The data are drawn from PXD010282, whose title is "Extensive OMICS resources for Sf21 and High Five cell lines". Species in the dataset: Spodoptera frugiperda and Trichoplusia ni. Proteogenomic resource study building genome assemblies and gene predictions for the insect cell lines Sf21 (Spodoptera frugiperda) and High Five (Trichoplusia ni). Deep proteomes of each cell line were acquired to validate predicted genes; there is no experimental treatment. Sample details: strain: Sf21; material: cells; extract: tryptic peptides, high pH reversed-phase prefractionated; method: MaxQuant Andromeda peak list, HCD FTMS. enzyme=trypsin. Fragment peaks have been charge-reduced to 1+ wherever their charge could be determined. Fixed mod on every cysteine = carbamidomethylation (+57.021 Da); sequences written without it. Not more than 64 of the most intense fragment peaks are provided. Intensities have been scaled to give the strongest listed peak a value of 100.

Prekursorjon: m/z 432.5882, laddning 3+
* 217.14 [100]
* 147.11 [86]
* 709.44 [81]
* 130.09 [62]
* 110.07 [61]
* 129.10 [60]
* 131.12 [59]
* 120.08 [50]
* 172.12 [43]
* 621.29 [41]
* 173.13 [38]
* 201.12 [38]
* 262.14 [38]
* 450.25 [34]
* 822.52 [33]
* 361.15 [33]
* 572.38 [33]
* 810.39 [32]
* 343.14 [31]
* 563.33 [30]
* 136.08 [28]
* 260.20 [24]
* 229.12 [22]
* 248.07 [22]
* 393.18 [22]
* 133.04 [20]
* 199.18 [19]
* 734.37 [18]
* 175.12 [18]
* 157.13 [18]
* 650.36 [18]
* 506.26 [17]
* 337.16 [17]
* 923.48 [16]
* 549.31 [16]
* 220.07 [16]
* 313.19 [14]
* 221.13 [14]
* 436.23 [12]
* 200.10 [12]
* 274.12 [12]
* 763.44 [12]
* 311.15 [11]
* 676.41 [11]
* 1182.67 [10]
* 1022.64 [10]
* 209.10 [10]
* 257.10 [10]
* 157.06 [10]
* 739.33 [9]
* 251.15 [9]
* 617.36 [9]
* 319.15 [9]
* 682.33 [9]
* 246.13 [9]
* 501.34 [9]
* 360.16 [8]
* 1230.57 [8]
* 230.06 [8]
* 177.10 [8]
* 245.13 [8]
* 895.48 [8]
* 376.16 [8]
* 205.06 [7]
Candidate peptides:
- LCSLIHAQLIK (almost certain, 99%)
Chemical formula: C58H102N16O15S
Monoisotopic mass: 1294.7431 Da
Mass error: -0.3 ppm
Explained intensity: 42%
Backbone bonds with an ion: 10 of 10
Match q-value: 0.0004
Residues whose order the peaks leave open: none
Peaks accounted for: immonium H at 110.07 | y(1)-H2O at 129.10 | y(1)-NH3 at 130.09 | immonium C(cam) at 133.04 | y(1) at 147.11 | a(2) at 246.13 | y(2) at 260.20 | b(2) at 274.12 | int AQL at 313.19 | int HAQ at 337.16 | b(3)-H2O at 343.14 | b(3) at 361.15 | int IHAQ at 450.25 | y(4) at 501.34 | y(5) at 572.38 | y(6) at 709.44 | y(7) at 822.52 | a(8) at 895.48 | b(8) at 923.48 | y(9) at 1022.64 | y(10) at 1182.67